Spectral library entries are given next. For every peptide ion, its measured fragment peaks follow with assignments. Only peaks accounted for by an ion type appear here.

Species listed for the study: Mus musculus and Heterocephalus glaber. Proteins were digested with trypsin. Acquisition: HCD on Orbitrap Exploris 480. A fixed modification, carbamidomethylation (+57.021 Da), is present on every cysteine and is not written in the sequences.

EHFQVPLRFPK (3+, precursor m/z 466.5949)
m/z=757.473 | ab=999 | ion=y6 / m/z=249.098 | ab=391 | ion=b2-H2O / m/z=276.135 | ab=298 | ion=internal FQ
m/z=267.109 | ab=287 | ion=b2 / m/z=524.226 | ab=235 | ion=b4-H2O / m/z=379.241 | ab=183 | ion=y6 2+
m/z=856.534 | ab=179 | ion=y7 / m/z=120.081 | ab=161 | ion=immonium F / m/z=660.418 | ab=153 | ion=y5
m/z=542.235 | ab=147 | ion=b4 / m/z=740.451 | ab=145 | ion=y6-NH3 / m/z=414.179 | ab=135 | ion=b3
m/z=460.591 | ab=129 | ion=prec-H2O 3+ / m/z=396.167 | ab=129 | ion=b3-H2O / m/z=413.194 | ab=129 | ion=internal HFQ
m/z=110.071 | ab=128 | ion=immonium H / m/z=367.246 | ab=116 | ion=internal PLR / m/z=423.580 | ab=105 | ion=y10 3+
m/z=514.316 | ab=97 | ion=internal PLRF / m/z=566.338 | ab=89 | ion=y9 2+ / m/z=547.338 | ab=88 | ion=y4
m/z=244.165 | ab=80 | ion=y2 / m/z=495.271 | ab=72 | ion=b8-H2O 2+ / m/z=129.103 | ab=66 | ion=y1-H2O
m/z=504.277 | ab=62 | ion=b8 2+ / m/z=375.204 | ab=60 | ion=internal FQV / m/z=623.296 | ab=58 | ion=b5-H2O
m/z=641.307 | ab=51 | ion=b5 / m/z=577.811 | ab=50 | ion=b9 2+ / m/z=484.289 | ab=49 | ion=y8-NH3 2+
m/z=239.114 | ab=48 | ion=a2 / m/z=492.802 | ab=45 | ion=y8 2+ / m/z=147.113 | ab=40 | ion=y1
m/z=568.808 | ab=37 | ion=b9-H2O 2+ / m/z=428.778 | ab=35 | ion=y7 2+ / m/z=370.729 | ab=34 | ion=y6-NH3 2+
Probability correct: 0.99